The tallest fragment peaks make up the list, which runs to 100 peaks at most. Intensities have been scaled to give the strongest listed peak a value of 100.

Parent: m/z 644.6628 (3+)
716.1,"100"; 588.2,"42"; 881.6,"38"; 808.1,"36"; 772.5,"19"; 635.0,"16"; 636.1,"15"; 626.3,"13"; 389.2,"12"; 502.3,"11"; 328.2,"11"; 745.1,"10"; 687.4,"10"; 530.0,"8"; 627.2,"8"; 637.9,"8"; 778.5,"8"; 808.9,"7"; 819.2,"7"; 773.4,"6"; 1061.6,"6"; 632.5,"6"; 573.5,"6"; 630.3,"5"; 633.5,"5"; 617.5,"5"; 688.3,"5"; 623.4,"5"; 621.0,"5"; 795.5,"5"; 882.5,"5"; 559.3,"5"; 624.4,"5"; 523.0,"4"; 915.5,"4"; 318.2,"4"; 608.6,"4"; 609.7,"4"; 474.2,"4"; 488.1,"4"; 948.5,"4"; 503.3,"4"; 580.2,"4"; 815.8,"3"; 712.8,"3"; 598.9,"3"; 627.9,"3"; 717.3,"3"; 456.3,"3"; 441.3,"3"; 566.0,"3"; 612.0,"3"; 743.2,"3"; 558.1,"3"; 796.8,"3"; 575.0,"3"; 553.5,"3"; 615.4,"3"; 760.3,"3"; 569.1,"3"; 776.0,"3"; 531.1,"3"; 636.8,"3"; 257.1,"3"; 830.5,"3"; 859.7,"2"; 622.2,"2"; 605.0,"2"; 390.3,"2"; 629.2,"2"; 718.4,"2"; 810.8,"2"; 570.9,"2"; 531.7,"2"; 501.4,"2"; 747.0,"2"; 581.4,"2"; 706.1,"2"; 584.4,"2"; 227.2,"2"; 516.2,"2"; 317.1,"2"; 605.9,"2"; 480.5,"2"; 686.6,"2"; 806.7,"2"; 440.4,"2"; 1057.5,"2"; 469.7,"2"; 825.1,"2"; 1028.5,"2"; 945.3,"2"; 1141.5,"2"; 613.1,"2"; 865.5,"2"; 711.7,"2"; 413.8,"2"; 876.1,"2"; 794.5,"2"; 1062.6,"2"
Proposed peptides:
1. AVM[Oxidation]AIGVDDEPTETALKR, 0.99
Modified residues: oxidation on M3
Chemical formula: C81H138N22O30S
Calculated mass: 1930.9670 Da
Share of listed intensity explained: 46%
Source protein: D-3-phosphoglycerate dehydrogenase (KP509_37G066600, A0A8T2Q8V3)
Species: Ceratopteris richardii
Precursor neutral mass: 1930.967 Da
Ions assigned:
915.5 → y(8)
687.4 → y(12)++
716.1 → y(13)++
772.5 → y(14)++
808.1 → y(15)++
881.6 → y(16)++
318.2 → b(3)
389.2 → b(4)
502.3 → b(5)
559.3 → b(6)
588.2 → y(5) or y(16)+++
390.3 → b(4) M+1
503.3 → b(5) M+1

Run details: Derived from Ceratopteris richardii. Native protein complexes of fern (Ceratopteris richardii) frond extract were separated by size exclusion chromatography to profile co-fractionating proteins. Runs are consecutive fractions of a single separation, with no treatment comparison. Sample details: run type: fraction series; material: frond extract; extract: native extract, size exclusion chromatography. Digest: trypsin. The instrument was Orbitrap Fusion. Expect fragment mass errors of up to 0.5 m/z.